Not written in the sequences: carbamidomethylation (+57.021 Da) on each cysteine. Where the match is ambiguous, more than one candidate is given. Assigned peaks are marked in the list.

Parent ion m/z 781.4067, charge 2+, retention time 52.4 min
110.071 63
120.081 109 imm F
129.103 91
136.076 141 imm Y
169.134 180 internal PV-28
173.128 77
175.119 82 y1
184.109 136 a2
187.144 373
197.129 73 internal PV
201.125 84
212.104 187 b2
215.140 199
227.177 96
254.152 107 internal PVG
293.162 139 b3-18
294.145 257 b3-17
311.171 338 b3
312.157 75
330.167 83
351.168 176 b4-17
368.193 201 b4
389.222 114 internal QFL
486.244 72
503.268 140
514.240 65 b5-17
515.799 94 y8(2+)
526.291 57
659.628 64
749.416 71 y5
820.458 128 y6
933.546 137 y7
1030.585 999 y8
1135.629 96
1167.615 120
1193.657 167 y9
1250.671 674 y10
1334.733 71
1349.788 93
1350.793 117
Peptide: NPVGYPLAWQFLR via the M+1 peak - 90%
Theoretical neutral mass: 1559.8249 Da; Matched intensity: 70%; Bonds covered: 8 of 12; Source protein: Endoplasmic reticulum aminopeptidase 1 (ERAP1, Q9NZ08); Taxon: Homo sapiens; Stretches of unproven order: N1-P2, W9-L12

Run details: Taxonomy: Homo sapiens. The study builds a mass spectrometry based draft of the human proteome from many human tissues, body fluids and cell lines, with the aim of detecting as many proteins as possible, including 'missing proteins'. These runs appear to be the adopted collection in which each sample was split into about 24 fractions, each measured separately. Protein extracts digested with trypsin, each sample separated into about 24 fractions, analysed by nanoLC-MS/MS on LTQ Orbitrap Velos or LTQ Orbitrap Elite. The protease used was trypsin. MS/MS fragmentation: HCD.